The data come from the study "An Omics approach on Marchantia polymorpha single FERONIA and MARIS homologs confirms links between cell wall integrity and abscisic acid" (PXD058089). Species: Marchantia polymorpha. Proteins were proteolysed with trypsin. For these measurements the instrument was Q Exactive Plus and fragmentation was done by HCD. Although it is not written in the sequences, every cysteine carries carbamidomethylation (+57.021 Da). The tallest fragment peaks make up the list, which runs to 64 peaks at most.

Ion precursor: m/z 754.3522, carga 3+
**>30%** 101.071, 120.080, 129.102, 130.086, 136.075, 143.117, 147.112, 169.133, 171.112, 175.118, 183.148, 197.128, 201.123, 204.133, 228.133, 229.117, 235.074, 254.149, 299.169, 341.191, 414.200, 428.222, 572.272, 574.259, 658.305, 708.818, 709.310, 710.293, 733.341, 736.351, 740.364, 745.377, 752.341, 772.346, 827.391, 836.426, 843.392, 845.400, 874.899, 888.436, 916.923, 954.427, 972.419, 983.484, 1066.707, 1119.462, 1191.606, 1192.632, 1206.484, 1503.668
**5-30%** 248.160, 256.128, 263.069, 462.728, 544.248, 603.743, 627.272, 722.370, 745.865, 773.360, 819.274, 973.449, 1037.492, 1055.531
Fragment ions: 147.112 is y1, 204.133 is y2, 341.191 is y3, 428.222 is y4, 658.305 is y6, 772.346 is y7, 843.392 is y8, 972.419 is y9, 1119.462 is y10, 1206.484 is y11, 603.743 is y11(2+), 708.818 is y13(2+), 1503.668 is y14, 752.341 is y14(2+), 197.128 is b2, 572.272 is b5, 845.400 is b8, 1055.531 is b10, 129.102 is y1-18, 130.086 is y1-17, 954.427 is y9-18, 740.364 is b7-18, 827.391 is b8-18, 169.133 is a2, 201.123 is internal LS, 235.074 is internal SM(+15.99), 263.069 is internal DM(+15.99)
Putative IDs:
* PVDM(+15.99)LSVSPLSM(+15.99)EANTESHGK | 99%
PTMs: oxidation on M4 and oxidation on M12
Elemental formula: C93H153N25O36S2
Theoretical neutral mass: 2260.0351 Da
Error: -0.2 ppm
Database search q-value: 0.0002
Stretches of unproven order: P1-V2, D3-L5, S6-V7, P9-L10, T16-E17